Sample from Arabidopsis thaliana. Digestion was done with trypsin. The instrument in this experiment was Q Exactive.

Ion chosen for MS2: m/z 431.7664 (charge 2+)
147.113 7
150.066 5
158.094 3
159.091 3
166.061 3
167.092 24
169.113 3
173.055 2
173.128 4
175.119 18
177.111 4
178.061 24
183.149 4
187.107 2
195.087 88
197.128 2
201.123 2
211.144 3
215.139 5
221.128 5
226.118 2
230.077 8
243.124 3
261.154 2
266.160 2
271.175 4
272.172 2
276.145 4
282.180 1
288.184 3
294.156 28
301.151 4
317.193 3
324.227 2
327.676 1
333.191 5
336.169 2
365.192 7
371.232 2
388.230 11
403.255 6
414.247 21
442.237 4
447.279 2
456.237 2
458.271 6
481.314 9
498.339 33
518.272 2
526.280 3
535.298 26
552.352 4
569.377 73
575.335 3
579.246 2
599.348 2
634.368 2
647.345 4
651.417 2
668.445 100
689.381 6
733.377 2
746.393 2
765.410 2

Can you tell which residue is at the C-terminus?
That is arginine (R).

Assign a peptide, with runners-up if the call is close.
{"GHVAPLLR": "secure, 99%"}

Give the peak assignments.
175.12 y1, 498.34 y4, 569.38 y5, 668.45 y6, 403.26 y7^2, 195.09 b2, 294.16 b3, 365.19 b4, 575.34 b6, 158.09 y1-NH3, 271.18 y2-NH3, 481.31 y4-NH3, 552.35 y5-NH3, 651.42 y6-NH3, 276.15 b3-H2O, 167.09 a2, 266.16 a3, 183.15 int(PL-CO), 211.14 int(PL), 282.18 int(APL), 324.23 int(PLL)
Apparently also in the isolation window: GGDVFAAAR [z=2] - 230.08 b3, 317.19 y3, 388.23 y4, 535.30 y5, 634.37 y6